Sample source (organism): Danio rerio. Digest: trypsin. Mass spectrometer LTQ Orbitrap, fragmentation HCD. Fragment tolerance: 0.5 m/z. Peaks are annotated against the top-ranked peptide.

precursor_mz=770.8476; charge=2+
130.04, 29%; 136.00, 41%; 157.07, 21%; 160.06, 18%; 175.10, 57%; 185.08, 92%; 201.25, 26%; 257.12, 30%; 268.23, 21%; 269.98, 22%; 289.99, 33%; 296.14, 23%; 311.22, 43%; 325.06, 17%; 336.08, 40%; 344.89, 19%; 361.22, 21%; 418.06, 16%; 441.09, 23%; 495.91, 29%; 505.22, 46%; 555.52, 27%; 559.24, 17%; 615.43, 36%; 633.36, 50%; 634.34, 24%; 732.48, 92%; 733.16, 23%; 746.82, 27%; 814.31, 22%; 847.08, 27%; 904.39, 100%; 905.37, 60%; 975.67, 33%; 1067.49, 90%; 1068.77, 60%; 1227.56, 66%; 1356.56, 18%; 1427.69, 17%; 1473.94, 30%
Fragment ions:
m/z 175.10: y1 +R
m/z 505.22: y4 +GIC(cam)
m/z 633.36: y5 +Q
m/z 732.48: y6 +V
m/z 904.39: y8 +GD
m/z 1067.49: y9 +Y
m/z 1227.56: y10 +C(cam)
m/z 1356.56: y11 +E
m/z 1427.69: y12 +A
m/z 185.08: b2 +IA
m/z 296.14: b3-H2O
m/z 157.07: a2 or y1-H2O
m/z 136.00: imm Y
m/z 634.34: y5 isotope
m/z 905.37: y8 isotope
ID: IAEC(cam)YGDVQGIC(cam)R (confidence 99%)
Modified residues: carbamidomethylation on C4 and carbamidomethylation on C12 | Monoisotopic mass: 1539.6810 Da | Mass error: -0.2 ppm | Explained intensity: 54% | Bond coverage: 9 of 12 | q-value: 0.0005 | Source protein: P-type Ca(2+) transporter (atp2b4, Q05AP2) | Precursor neutral mass: 1539.681 Da